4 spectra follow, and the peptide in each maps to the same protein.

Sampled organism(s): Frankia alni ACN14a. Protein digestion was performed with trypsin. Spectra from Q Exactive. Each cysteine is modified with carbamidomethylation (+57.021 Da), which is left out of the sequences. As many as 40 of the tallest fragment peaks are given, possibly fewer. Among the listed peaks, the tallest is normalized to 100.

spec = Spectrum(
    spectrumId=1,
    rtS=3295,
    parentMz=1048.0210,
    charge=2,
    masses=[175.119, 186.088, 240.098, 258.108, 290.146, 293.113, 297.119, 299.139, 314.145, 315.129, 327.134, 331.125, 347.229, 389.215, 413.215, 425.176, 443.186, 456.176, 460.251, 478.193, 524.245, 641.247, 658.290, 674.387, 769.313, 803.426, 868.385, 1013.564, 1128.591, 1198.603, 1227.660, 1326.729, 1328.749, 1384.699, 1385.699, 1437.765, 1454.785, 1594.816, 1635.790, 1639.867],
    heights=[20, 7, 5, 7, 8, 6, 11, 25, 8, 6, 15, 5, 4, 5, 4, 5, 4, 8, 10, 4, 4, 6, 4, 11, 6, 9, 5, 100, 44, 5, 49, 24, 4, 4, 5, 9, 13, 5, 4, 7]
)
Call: YYEGQQVVDPIETLAVDR
Confidence in the match: secure, 99%
Peaks accounted for: 175.12 is y1 | 186.09 is int GQ | 290.15 is y2 | 293.11 is int YE | 297.12 is int EGQ-18 | 299.14 is a2 | 314.15 is int GQQ | 315.13 is int EGQ | 327.13 is b2 | 389.22 is y3 | 413.22 is int GQQV | 443.19 is int EGQQ | 456.18 is b3 | 460.25 is y4 | 478.19 is int YEGQ | 674.39 is y6 | 769.31 is b6 | 803.43 is y7 | 868.39 is b7 | 1013.56 is y9 | 1128.59 is y10 | 1227.66 is y11 | 1326.73 is y12 | 1437.77 is y13-17 | 1454.79 is y13 | 1635.79 is b14 | 1639.87 is y15

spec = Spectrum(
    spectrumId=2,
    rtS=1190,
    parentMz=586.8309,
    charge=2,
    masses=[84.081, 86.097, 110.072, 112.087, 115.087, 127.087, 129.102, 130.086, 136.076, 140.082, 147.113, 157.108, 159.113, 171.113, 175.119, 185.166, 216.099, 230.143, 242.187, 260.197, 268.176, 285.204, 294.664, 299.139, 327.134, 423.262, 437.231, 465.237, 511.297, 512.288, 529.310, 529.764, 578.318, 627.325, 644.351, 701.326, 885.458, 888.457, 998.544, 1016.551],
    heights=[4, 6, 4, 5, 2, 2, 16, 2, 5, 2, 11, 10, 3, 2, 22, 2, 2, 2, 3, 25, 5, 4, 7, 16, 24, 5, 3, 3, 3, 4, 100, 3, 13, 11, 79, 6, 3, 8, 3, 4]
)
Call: RKPFDPSGIR
Confidence in the match: secure, 99%
Peaks accounted for: 84.08 is immonium K-17 | 86.10 is immonium L/I | 112.09 is immonium R-17 | 157.11 is y1-18 | 171.11 is int GI | 175.12 is y1 | 268.18 is b2-17 | 285.20 is b2 | 511.30 is y5-18 | 512.29 is y5-17 | 529.31 is y5 | 578.32 is precursor-17^2+ | 627.33 is b5-17 | 644.35 is b5 | 885.46 is b8 | 888.46 is y8 | 998.54 is b9 | 1016.55 is y9

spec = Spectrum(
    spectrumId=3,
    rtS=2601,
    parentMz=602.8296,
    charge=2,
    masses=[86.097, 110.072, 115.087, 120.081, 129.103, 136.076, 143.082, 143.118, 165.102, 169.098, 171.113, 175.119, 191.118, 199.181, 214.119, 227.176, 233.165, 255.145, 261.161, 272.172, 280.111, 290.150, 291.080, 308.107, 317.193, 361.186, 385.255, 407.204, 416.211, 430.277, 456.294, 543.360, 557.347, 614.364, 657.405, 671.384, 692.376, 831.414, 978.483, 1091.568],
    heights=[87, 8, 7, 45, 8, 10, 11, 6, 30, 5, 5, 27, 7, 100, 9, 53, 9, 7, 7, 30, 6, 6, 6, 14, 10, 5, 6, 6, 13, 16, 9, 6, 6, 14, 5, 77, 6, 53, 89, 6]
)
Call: IIFCGGTAIPR
Confidence in the match: secure, 99%
Peaks accounted for: 86.10 is immonium L/I | 120.08 is immonium F | 175.12 is y1 | 199.18 is a2 | 227.18 is b2 | 233.17 is int IF-28 | 255.15 is y2-17 | 261.16 is int IF | 272.17 is y2 | 280.11 is int FC-28 | 308.11 is int FC | 385.26 is y3 | 407.20 is y8-18^2+ | 416.21 is y8^2+ | 456.29 is y4 | 557.35 is y5 | 614.36 is y6 | 671.38 is y7 | 831.41 is y8 | 978.48 is y9 | 1091.57 is y10
Apparently also in the isolation window: AAAFAAVSSGDNSNIIAAR/3 at m/z 602.64, with 143.08 is b2 | 214.12 is b3 | 317.19 is y3 | 361.19 is b4 | 430.28 is y4 | 543.36 is y5 | 657.41 is y6

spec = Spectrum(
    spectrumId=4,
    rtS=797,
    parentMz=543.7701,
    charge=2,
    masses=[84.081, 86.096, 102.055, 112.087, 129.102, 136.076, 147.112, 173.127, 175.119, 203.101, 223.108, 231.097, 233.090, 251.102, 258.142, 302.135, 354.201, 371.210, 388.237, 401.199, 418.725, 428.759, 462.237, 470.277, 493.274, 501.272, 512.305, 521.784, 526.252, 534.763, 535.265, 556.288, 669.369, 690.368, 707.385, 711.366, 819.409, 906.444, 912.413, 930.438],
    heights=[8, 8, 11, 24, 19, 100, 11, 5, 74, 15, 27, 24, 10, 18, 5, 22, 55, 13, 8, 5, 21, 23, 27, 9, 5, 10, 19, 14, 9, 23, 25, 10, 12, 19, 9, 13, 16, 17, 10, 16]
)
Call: YSEGYVGRR
Confidence in the match: secure, 99%
Peaks accounted for: 102.06 is immonium E | 112.09 is immonium R-17 | 136.08 is immonium Y | 175.12 is y1 | 223.11 is a2 | 233.09 is b2-18 | 251.10 is b2 | 354.20 is y6^2+ | 371.21 is y3-17 | 388.24 is y3 | 418.73 is y7^2+ | 462.24 is y8^2+ | 470.28 is y4-17 | 534.76 is precursor-18^2+ | 535.27 is precursor-17^2+ | 690.37 is y6-17 | 707.39 is y6 | 819.41 is y7-17 | 906.44 is y8-17 | 912.41 is b8

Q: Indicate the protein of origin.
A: Serine hydroxymethyltransferase (glyA, Q0RRM8).

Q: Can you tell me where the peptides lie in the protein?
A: YSEGYVGRR (56-64), YYEGQQVVDPIETLAVDR (65-82), IIFCGGTAIPR (171-181), RKPFDPSGIR (353-362).

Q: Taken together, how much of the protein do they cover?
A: Coverage 11% (48/420 residues).